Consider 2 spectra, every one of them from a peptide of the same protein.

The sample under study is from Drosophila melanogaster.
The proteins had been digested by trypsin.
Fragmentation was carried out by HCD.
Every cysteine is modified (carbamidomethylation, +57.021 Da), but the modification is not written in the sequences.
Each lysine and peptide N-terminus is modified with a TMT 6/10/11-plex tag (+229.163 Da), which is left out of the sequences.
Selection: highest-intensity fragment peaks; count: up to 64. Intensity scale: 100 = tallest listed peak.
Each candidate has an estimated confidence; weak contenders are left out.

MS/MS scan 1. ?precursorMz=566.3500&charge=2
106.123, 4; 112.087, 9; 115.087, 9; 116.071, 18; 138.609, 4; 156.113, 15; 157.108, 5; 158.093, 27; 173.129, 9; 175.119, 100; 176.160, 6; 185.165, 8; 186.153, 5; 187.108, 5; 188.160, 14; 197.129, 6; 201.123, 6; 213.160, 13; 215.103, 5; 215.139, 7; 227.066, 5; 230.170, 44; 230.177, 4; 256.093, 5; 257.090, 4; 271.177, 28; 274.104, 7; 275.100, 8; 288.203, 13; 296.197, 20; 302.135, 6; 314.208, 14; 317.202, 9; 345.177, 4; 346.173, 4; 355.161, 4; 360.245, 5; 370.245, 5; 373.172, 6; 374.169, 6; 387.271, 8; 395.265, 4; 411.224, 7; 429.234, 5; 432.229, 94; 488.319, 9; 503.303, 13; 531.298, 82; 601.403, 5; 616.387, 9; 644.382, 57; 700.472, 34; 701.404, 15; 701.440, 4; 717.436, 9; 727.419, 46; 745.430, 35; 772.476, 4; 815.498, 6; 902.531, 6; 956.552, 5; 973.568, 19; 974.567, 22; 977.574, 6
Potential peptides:
* SDVLTVLR: very high
Fragment ions: 175.12: y(1); 432.23: b(2); 531.30: b(3); 644.38: b(4); 727.42: b(5)-H2O; 230.17: cleaved tag; 745.43: b(5); 700.47: y(6); 271.18: y(2)-NH3; 158.09: y(1)-NH3; 296.20: internal-VLT-H2O; 314.21: internal-VLT; 213.16: internal-VL; 503.30: a(3); 288.20: y(2); 112.09: immonium R-NH3; 717.44: a(5); 317.20: b(1); 488.32: y(4); 616.39: a(4); 173.13: internal-TV-CO; 185.17: internal-VL-CO; 387.27: y(3); 215.14: internal-LT; 201.12: internal-TV; 197.13: internal-LT-H2O; 815.50: y(7); 601.40: y(5); 215.10: internal-DV; 187.11: internal-DV-CO; 370.25: y(3)-NH3; 157.11: y(1)-H2O; 429.23: internal-DVLT

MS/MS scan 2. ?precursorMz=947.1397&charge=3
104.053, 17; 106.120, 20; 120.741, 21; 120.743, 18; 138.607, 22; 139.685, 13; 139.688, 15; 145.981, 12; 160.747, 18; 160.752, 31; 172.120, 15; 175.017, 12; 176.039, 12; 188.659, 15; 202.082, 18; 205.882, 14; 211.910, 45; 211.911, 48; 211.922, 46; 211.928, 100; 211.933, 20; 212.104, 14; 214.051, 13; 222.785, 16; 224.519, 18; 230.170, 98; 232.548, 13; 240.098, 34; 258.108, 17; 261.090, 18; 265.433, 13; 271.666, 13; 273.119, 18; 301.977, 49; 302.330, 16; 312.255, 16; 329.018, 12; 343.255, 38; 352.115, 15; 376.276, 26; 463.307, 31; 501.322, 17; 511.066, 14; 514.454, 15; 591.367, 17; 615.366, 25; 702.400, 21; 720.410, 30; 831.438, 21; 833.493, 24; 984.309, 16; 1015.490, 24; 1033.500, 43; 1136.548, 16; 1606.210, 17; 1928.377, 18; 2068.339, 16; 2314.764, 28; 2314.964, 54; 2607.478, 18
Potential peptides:
* LTGNSEDSMEQEAISNAIEQSK: very high
Fragment ions: 230.17: cleaved tag; 1033.50: b(8); 343.26: b(1); 463.31: y(2); 720.41: y(4); 376.28: y(1); 615.37: b(4); 1015.49: b(8)-H2O; 833.49: y(5); 702.40: b(5); 831.44: b(6); 273.12: internal-TGN; 501.32: b(3); 104.05: immonium M; 591.37: y(3)

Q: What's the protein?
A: AT13091p (rngo, Q9VXF9).

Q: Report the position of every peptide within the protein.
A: LTGNSEDSMEQEAISNAIEQSK (369-390), SDVLTVLR (425-432).

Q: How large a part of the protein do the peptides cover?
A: That is 30 of 458 residues, so 7%.